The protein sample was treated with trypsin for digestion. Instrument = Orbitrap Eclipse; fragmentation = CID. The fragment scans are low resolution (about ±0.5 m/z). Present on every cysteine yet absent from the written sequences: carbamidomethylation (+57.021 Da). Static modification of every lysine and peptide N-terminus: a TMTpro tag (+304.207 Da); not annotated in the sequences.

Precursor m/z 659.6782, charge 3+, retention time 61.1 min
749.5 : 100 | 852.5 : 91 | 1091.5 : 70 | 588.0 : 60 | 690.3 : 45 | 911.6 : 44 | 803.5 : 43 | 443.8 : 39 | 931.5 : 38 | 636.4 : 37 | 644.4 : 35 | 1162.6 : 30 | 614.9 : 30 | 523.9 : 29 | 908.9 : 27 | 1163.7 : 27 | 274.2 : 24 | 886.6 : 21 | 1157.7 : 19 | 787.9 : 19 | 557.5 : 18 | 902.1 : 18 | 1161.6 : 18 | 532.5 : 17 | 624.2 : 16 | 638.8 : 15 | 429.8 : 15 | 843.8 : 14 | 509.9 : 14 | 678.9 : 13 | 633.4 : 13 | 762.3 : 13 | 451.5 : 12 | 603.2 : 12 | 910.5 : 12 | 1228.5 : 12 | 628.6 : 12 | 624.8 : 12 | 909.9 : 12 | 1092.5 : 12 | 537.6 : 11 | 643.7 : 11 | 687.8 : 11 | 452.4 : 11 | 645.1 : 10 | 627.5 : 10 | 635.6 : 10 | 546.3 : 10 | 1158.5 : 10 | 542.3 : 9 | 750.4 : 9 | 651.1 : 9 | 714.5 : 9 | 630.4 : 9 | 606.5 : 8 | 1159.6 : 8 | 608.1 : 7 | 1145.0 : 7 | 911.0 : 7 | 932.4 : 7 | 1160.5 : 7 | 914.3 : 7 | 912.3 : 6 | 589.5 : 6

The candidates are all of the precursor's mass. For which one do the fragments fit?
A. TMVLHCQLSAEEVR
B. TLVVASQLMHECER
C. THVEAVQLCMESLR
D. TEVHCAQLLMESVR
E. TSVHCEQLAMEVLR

TMVLHCQLSAEEVR, listed as A. The counts of b and y ions that match are 22 for A, 2 for B, 2 for C, 6 for D and 4 for E.

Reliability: 0.99
Fragment annotation:
274.2: y2
603.2: y5
690.3: y6
803.5: y7
931.5: y8
1091.5: y9
546.3: y9 2+
1228.5: y10
614.9: y10 2+
636.4: b3
749.5: b4
886.6: b5
443.8: b5 2+
523.9: b6 2+
588.0: b7 2+
644.4: b8 2+
687.8: b9 2+
787.9: b11 2+
852.5: b12 2+
902.1: b13 2+
635.6: b8-H2O 2+
678.9: b9-H2O 2+
714.5: b10-H2O 2+
750.4: b4 isotope
932.4: y8 isotope
1092.5: y9 isotope